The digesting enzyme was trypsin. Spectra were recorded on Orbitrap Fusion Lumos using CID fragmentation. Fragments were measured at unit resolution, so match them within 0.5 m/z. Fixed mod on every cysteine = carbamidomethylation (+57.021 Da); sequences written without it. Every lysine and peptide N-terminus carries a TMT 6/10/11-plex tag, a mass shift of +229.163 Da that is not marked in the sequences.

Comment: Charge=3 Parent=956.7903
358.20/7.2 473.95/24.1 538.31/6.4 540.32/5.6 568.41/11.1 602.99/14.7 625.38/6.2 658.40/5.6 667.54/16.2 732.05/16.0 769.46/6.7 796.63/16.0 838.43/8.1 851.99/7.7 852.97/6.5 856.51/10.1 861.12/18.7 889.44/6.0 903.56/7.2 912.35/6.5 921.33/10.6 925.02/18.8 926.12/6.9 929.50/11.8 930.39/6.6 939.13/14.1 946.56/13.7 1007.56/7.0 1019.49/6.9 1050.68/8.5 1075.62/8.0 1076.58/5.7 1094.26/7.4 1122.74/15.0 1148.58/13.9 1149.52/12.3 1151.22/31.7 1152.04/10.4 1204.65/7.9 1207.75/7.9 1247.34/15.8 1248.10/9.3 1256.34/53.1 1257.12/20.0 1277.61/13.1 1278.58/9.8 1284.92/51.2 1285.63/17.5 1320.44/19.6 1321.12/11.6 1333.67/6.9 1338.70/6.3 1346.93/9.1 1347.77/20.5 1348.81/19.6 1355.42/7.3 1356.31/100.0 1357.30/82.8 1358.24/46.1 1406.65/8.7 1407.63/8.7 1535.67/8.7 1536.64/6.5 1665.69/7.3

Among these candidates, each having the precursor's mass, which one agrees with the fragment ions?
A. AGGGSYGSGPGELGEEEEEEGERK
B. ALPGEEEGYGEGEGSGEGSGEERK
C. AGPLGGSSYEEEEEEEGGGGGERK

Choose C, AGPLGGSSYEEEEEEEGGGGGERK.

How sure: very strong, 99%
Interpreted peaks: 358.20 (b(2)), 473.95 (y(8)(2+)), 538.31 (y(9)(2+)), 540.32 (a(4)), 568.41 (b(4)), 602.99 (y(10)(2+)), 625.38 (b(5)), 667.54 (y(11)(2+)), 732.05 (y(12)(2+)), 769.46 (b(7)), 796.63 (y(13)(2+)), 838.43 (b(8)-18), 851.99 (y(14)-18(2+)), 856.51 (b(8)), 861.12 (y(14)(2+)), 889.44 (y(7)), 929.50 (y(8)-17), 930.39 (y(8)-17+i), 946.56 (y(8)), 1019.49 (b(9)), 1050.68 (y(17)(2+)), 1075.62 (y(9)), 1076.58 (y(9)+i), 1094.26 (y(18)(2+)), 1122.74 (y(19)(2+)), 1148.58 (b(10)), 1149.52 (b(10)+i), 1151.22 (y(20)(2+)), 1204.65 (y(10)), 1207.75 (y(21)(2+)), 1247.34 (b(23)(2+) or y(22)-18(2+)), 1256.34 (y(22)(2+)), 1277.61 (b(11)), 1278.58 (b(11)+i), 1284.92 (y(23)(2+)), 1333.67 (y(11)), 1406.65 (b(12)), 1407.63 (b(12)+i), 1535.67 (b(13)), 1536.64 (b(13)+i)